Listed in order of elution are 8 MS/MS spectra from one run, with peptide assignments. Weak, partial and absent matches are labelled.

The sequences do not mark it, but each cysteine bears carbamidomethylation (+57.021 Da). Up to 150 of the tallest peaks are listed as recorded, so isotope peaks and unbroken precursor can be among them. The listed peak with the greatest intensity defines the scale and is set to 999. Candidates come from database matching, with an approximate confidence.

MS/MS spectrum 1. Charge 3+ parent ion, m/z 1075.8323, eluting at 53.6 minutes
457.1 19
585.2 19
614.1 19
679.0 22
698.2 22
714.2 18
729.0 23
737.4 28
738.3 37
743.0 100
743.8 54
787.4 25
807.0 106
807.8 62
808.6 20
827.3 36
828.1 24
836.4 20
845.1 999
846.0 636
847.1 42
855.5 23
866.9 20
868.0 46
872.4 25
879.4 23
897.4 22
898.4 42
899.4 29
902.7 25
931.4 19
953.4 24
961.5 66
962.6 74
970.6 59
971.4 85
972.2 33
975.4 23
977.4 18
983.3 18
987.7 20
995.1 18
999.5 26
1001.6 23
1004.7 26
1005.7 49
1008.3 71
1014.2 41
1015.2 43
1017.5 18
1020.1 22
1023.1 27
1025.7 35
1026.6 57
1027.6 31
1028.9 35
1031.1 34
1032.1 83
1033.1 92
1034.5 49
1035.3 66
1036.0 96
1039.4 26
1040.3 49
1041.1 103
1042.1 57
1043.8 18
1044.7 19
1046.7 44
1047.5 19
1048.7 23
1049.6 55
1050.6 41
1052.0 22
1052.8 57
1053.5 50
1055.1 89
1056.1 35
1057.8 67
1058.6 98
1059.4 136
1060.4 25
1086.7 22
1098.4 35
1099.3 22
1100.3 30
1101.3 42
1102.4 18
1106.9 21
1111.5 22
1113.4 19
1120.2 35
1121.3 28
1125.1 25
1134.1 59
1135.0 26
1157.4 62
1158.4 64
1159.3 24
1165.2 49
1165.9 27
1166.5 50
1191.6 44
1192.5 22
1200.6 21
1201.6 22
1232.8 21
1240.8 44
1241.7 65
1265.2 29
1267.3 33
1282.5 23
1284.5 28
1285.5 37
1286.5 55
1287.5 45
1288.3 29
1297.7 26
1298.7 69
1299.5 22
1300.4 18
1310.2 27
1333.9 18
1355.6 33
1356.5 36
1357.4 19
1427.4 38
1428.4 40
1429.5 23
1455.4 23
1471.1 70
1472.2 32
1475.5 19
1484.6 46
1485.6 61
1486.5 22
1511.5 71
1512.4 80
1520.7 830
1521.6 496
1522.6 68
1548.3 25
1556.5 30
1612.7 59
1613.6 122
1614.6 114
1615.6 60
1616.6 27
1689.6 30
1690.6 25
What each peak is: y12 (1157.4) | y13 +E (1286.5) | y16 +PTE (1613.6) | b9 (898.4) | b13 (1355.6) | b14^2 +E (743.0) | b15^2 +Q (807.0) | b29^2 (1520.7) | y10-H2O (971.4) | b9+i (899.4) | y10-H2O+i (972.2) | y13+i (1287.5) | y16+i (1614.6)
ID: AVVEEAVEAKEEAEQPTEEPAAEEASSEVPA, 0.80
Neutral mass: 3224.475 Da

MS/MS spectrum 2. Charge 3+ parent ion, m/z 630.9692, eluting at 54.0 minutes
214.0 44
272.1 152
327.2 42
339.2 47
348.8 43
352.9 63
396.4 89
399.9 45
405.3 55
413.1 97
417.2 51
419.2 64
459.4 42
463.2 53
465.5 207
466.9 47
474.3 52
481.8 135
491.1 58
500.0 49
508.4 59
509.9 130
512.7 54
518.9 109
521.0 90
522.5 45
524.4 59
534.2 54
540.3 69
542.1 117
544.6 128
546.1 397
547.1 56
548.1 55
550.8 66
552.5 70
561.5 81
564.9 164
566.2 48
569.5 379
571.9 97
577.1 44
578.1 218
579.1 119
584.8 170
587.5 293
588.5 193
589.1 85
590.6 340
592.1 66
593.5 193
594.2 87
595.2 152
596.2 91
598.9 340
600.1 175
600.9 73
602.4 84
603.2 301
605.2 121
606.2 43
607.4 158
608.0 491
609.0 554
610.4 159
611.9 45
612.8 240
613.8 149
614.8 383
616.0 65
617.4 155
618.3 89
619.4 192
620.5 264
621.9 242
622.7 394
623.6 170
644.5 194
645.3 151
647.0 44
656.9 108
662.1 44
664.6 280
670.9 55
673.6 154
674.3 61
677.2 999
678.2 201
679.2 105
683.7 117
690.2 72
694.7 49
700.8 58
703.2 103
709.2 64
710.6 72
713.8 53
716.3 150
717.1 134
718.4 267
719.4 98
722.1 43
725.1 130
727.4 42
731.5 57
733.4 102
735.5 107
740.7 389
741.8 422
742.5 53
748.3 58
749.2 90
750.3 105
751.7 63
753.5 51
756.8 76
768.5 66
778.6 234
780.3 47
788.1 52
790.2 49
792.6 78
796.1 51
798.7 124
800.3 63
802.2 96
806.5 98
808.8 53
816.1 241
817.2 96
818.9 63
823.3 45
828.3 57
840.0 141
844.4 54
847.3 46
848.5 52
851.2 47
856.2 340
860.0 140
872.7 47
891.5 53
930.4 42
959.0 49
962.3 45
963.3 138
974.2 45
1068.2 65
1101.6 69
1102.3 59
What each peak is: none
ID: no confident match
Neutral mass: 1889.886 Da

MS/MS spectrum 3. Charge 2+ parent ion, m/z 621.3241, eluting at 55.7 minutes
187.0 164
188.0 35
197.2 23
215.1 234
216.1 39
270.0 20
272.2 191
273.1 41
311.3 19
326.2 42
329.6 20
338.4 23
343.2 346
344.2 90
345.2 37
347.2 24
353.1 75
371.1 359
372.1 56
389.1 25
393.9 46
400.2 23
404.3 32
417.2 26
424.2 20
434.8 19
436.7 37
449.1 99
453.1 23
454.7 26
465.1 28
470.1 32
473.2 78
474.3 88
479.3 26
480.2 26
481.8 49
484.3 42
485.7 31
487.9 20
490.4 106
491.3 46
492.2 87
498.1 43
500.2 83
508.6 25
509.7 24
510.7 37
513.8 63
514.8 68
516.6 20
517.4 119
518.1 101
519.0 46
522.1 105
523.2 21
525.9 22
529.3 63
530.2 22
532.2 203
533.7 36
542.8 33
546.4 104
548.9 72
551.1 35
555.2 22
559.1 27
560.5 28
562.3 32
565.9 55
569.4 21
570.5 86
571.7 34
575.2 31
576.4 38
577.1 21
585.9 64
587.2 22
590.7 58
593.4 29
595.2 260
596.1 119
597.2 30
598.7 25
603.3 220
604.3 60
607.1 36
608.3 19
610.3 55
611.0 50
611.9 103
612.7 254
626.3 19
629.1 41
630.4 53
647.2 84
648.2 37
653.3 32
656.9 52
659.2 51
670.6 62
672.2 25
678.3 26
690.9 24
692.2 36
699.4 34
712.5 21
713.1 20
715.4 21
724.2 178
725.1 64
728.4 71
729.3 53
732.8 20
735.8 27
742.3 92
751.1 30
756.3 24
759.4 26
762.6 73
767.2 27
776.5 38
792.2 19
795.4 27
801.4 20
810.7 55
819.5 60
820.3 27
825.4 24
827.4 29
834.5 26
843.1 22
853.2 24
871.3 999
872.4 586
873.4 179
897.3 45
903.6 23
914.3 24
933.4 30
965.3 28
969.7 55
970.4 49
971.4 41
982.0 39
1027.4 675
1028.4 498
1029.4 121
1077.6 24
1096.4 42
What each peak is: y4 (480.2) | y5 +N(+0.98) (595.2) | y6 +E (724.2) | y7 +F (871.3) | y9 +GV (1027.4) | b2 +TL (215.1) | b3 +G (272.2) | b4 +V (371.1) | b5 +F (518.1) | b6 +E (647.2) | b4-H2O (353.1) | b5-H2O (500.2) | a2 (187.0) | a4 (343.2) | b4+i (372.1) | b5+i (519.0) | y5+i (596.1) | b6+i (648.2) | y6+i (725.1) | y7+i (872.4) | y9+i (1028.4)
ID: TLGVFEN(+0.98)GIYK, 0.98
Molecular formula: C58H88N12O18 | Intensity explained: 46% | Bonds covered: 6 of 10 | Neutral mass: 1240.634 Da

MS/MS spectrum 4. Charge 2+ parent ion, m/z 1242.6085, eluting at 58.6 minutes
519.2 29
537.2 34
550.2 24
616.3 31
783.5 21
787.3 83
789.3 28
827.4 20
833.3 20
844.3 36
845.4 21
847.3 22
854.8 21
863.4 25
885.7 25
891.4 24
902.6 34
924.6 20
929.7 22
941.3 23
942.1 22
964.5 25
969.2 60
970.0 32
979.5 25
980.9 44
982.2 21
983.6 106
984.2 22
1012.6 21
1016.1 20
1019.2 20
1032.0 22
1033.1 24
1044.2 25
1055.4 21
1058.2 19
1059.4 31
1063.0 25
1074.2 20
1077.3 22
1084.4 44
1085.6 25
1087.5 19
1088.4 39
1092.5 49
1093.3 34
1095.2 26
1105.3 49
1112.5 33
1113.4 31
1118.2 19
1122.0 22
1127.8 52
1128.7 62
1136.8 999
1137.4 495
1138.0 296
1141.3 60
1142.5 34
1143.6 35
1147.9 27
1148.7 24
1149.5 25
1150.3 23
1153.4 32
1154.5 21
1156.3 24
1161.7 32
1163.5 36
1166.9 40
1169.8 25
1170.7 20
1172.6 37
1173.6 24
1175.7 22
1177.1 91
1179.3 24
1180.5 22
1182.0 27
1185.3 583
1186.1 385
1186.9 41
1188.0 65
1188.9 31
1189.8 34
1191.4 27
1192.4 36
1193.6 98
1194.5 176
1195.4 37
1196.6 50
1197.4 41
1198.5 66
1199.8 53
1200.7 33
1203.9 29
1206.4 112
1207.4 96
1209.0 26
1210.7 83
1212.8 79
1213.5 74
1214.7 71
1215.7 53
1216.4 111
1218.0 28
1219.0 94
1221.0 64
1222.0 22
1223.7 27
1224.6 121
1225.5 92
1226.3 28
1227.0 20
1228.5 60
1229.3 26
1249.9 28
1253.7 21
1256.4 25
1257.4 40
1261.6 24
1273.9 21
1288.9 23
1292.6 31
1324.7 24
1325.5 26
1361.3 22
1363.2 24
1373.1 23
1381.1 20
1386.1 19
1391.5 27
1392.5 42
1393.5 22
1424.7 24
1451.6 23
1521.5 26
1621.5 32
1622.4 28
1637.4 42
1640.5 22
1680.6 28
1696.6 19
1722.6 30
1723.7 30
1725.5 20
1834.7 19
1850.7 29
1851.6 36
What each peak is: y4 (537.2) | y6 +SY (787.3) | y20^2 (1136.8) | y21^2 +P (1185.3) | b10 (1092.5) | y11-H2O (1210.7) | b6-NH3 (616.3) | b10+i (1093.3)
ID: NPPPQVQTTEYSGPSLSYYINK as its M+1 isotope, 0.35; alternatively NPPPQ(+0.98)VQTTEYSGPSLSYYINK, 0.20; alternatively N(+0.98)PPPQVQTTEYSGPSLSYYINK, 0.20; alternatively NPPPQVQ(+0.98)TTEYSGPSLSYYINK, 0.20
Either deamidation, or the instrument picked a heavier isotope.
Neutral mass: 2483.202 Da (M+1 peak)

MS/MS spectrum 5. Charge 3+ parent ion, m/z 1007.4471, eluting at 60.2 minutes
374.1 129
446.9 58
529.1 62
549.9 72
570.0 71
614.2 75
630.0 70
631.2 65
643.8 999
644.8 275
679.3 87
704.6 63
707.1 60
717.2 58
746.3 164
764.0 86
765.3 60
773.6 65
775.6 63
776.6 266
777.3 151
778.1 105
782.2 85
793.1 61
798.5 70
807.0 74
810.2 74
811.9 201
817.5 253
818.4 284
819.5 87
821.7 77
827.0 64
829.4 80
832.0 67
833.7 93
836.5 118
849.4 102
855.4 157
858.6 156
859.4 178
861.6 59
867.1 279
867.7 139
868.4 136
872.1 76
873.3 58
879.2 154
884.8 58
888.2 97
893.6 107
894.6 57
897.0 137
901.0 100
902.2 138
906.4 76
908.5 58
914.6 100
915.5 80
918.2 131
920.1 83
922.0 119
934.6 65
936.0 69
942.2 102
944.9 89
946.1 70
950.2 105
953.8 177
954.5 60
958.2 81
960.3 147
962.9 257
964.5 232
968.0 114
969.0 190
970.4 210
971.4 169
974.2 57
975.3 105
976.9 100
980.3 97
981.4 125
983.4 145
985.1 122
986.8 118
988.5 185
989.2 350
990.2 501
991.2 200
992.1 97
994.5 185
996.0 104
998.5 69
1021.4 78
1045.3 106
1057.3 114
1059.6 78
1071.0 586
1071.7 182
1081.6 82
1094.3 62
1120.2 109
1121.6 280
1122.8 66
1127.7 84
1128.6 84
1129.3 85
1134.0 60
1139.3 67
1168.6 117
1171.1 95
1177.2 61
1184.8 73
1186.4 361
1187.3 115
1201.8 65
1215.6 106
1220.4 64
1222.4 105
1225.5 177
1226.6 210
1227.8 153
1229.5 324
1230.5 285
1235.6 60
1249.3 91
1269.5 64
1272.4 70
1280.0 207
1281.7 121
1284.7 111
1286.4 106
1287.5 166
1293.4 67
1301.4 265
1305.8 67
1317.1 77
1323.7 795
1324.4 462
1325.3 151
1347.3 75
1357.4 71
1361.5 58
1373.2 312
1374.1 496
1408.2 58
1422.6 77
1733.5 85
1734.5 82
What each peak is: y8 (906.4) | y11 +PPW (1286.4) | y11^2 (643.8) | y14^2 +HYA (829.4) | y19^2 (1071.0) | y20^2 +T (1121.6) | y21^2 +E (1186.4) | y22^2 +S (1229.5) | y23^2 +T (1280.0) | y24^2 +S (1323.7) | y25^2 +V (1373.2) | b3 +NCV (374.1) | b8 (879.2) | b15^2 (832.0) | b16^2 +A (867.7) | b18^2 +PP (964.5) | y11-NH3 (1269.5)
ID: NCVSTSETPSDLAHYAPPWNYNPEGGR as its M+1 isotope, 0.99
Molecular formula: C130H187N37O45S | Intensity explained: 23% | Bonds covered: 12 of 26 | Neutral mass: 3019.319 Da (M+1 peak)

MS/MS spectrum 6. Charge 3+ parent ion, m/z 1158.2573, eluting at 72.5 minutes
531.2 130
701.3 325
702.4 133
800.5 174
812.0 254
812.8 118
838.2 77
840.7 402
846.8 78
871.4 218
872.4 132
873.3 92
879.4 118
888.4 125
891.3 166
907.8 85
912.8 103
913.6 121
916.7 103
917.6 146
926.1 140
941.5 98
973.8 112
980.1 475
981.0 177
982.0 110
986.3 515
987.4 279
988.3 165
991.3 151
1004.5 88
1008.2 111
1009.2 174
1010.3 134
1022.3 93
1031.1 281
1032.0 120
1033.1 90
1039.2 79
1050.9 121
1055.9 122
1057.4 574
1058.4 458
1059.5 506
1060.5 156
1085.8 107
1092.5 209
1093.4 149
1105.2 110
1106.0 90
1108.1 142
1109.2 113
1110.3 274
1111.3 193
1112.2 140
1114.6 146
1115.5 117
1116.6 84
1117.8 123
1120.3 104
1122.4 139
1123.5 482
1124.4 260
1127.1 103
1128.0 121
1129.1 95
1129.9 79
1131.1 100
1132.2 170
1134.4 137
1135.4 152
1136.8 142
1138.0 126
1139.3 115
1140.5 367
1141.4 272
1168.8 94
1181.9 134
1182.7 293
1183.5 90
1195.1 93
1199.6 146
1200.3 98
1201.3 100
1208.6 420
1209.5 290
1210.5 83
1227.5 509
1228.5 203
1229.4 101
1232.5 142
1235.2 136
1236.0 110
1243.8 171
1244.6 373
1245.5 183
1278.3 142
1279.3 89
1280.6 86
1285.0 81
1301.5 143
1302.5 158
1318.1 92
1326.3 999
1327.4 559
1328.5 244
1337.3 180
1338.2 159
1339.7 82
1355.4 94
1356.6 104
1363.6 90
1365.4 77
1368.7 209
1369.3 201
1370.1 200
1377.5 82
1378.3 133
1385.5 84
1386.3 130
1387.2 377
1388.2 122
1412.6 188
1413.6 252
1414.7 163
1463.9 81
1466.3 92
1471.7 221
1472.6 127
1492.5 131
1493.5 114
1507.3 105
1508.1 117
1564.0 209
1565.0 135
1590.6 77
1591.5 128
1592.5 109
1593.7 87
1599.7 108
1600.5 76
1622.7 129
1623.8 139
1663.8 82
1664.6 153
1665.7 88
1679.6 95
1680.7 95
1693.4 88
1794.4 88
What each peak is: y5 (531.2) | y7 +GL (701.3) | y9 +AV (871.4) | y10 +N(+0.98) (986.3) | y11 +A (1057.4) | y13 +GI (1227.5) | y15 +GQ (1412.6) | y17 +PL (1622.7) | y17^2 (812.0) | y18^2 +G (840.7) | y20^2 +TT (941.5) | y23^2 +VEV (1105.2) | y26^2 +TPG (1232.5) | b9 (1009.2) | b10 +T (1110.3) | b14 (1492.5) | b15 +V (1591.5) | b16^2 +T (846.8) | b20^2 (1031.1) | b21^2 +G (1059.5) | b22^2 +Q (1123.5) | b24^2 +GI (1208.6) | b25^2 +A (1244.6) | b26^2 +N(+0.98) (1301.5) | b30^2 (1471.7) | b31^2 +A (1507.3) | b34^2 +LAE (1663.8) | y7+i (702.4) | y9+i (872.4) | y10+i (987.4) | b9+i (1010.3) | y11+i (1058.4) | b10+i (1111.3) | y13+i (1228.5) | b14+i (1493.5) | b15+i (1592.5) | y17+i (1623.8)
ID: TPGHPENFETPGVEVTTGPLGQGIAN(+0.98)AVGLALAEK, 0.95
Molecular formula: C153H242N40O52 | Intensity explained: 35% | Bonds covered: 18 of 34 | Neutral mass: 3471.750 Da

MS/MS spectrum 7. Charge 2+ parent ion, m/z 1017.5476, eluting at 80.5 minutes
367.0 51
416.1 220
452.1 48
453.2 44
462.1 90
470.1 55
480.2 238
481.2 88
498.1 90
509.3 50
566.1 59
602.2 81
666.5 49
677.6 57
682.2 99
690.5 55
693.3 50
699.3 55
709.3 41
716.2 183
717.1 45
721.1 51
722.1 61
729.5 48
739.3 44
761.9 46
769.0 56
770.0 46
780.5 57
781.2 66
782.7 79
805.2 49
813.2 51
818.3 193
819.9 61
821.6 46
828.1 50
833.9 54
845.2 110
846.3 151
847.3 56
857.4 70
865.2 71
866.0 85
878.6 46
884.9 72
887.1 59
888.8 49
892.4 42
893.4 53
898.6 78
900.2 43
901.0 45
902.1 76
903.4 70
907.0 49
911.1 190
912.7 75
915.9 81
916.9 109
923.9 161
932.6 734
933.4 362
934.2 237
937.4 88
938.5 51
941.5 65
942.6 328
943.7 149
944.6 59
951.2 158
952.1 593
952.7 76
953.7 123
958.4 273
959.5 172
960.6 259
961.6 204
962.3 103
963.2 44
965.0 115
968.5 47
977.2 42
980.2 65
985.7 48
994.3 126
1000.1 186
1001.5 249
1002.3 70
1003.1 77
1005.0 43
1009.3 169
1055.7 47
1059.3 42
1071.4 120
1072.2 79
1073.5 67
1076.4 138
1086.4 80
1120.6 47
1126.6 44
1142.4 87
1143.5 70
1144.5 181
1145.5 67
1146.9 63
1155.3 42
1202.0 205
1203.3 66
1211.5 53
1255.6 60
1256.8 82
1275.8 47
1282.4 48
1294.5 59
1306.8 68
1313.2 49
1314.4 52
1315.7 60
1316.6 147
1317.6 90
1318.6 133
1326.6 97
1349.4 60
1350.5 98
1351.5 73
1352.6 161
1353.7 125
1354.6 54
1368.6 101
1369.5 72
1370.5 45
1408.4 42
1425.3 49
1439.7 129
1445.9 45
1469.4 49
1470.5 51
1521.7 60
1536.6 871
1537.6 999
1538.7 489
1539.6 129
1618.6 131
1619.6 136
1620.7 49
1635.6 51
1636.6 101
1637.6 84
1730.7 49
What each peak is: y4 (416.1) | y6 +AN(+0.98) (602.2) | y7 +N (716.2) | y8 +E (845.2) | y9 +L (958.4) | y10 +I (1071.4) | y11 +A (1142.4) | y12 +L (1255.6) | y13 +P (1352.6) | y14 +S (1439.7) | y15 +P (1536.6) | y18^2 +PTE (932.6) | b5 (498.1) | b7 +PS (682.2) | b9 +PL (892.4) | b11 +AI (1076.4) | b13 +LE (1318.6) | b16 +NAN(+0.98) (1618.6) | y7-NH3 (699.3) | y19-H2O^2 (952.1) | b5-H2O (480.2) | a5 (470.1) | b5-H2O+i (481.2) | y7+i (717.1) | y9+i (959.5) | y11+i (1143.5) | y13+i (1353.7) | y15+i (1537.6) | b16+i (1619.6)
ID: IGPTEPSPLAILENAN(+0.98)GLAR, 0.95
Molecular formula: C89H148N24O30 | Intensity explained: 37% | Bonds covered: 12 of 19 | Neutral mass: 2033.081 Da

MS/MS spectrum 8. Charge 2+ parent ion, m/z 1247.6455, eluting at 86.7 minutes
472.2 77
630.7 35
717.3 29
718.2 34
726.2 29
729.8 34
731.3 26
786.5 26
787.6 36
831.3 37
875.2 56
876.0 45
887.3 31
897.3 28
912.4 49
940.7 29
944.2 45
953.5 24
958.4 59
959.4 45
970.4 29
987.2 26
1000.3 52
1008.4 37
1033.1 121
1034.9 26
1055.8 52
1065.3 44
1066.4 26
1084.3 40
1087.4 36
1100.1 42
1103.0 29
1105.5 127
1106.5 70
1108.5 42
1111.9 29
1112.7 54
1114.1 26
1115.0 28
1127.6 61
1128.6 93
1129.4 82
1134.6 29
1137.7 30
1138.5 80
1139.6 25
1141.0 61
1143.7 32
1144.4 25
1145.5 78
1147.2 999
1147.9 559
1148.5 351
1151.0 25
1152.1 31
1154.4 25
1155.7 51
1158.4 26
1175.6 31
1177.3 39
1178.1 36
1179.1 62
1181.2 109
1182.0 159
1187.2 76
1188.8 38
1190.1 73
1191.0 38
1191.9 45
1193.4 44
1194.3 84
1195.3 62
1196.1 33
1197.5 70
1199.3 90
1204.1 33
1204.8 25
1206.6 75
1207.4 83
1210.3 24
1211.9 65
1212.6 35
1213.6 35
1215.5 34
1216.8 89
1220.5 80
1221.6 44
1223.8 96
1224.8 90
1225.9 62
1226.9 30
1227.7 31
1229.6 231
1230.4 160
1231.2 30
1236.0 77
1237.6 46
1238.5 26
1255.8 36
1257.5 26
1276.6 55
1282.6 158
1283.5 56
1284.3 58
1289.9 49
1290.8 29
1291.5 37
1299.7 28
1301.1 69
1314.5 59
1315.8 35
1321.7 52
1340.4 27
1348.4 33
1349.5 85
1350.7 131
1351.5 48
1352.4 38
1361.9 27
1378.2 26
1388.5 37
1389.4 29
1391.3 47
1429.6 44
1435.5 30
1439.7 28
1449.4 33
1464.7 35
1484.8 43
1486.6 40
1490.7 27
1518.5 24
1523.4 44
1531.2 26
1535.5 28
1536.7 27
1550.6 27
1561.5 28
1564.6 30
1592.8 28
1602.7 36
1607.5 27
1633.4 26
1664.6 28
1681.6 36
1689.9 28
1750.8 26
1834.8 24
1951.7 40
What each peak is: none
ID: none found
Neutral mass: 2493.276 Da

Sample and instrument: Protease used: trypsin. Fragmentation used: CID. Fragment masses are of low resolution, good to about 0.5 m/z.